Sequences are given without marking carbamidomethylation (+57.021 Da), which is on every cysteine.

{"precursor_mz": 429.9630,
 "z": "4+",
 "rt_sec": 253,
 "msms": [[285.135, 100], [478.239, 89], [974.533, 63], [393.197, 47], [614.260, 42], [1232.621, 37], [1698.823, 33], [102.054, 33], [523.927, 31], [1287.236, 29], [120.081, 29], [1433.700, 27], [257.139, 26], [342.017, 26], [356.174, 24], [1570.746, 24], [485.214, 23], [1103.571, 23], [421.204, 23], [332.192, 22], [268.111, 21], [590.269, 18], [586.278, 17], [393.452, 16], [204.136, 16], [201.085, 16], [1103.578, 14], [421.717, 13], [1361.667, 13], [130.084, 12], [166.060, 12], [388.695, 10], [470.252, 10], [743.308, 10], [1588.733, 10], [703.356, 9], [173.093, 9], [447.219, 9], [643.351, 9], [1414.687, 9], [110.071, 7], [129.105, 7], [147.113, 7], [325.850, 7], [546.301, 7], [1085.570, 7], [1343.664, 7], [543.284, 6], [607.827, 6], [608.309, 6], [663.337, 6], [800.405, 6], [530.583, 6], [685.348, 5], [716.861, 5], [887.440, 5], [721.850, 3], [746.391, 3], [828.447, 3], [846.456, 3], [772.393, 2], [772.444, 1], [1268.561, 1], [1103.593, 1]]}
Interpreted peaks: 147.113 is y1 | 332.192 is y3 | 447.219 is y4 | 974.533 is y9 | 1103.578 is y10 | 1232.621 is y11 | 1361.667 is y12 | 716.861 is y13^2 | 478.239 is y13^3 | 523.927 is y14^3 | 393.197 is y14^4 | 285.135 is b2 | 356.174 is b3 | 485.214 is b4 | 614.260 is b5 | 743.308 is b6 | 586.278 is b10^2 | 721.850 is b13^2 | 1570.746 is b14 | 130.084 is y1-NH3 | 1085.570 is y10-H2O | 543.284 is y10-H2O^2 | 608.309 is y11-NH3^2 | 1343.664 is y12-H2O | 1414.687 is y13-H2O | 257.139 is a2 | 173.093 is internal-AE-CO | 201.085 is internal-AE | 102.054 is Imm-E | 110.071 is Imm-H | 120.081 is Imm-F | 393.452 is y14^4 13C
Top hit: FHAEEEGSRKVDGQK
Certainty: 99%
Calculated mass: 1715.8227 Da
Cleavages seen: 11 of 14
Observed mass: 1715.823 Da
Order not shown by the fragments: G7-K10

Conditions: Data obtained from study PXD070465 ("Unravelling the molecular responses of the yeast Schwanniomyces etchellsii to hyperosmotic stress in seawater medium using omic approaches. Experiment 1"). Sample conditions: organism: Schwanniomyces etchellsii; strain: CECT 11406; material: yeast cells. The digesting enzyme was trypsin. Instrument = TripleTOF 6600+.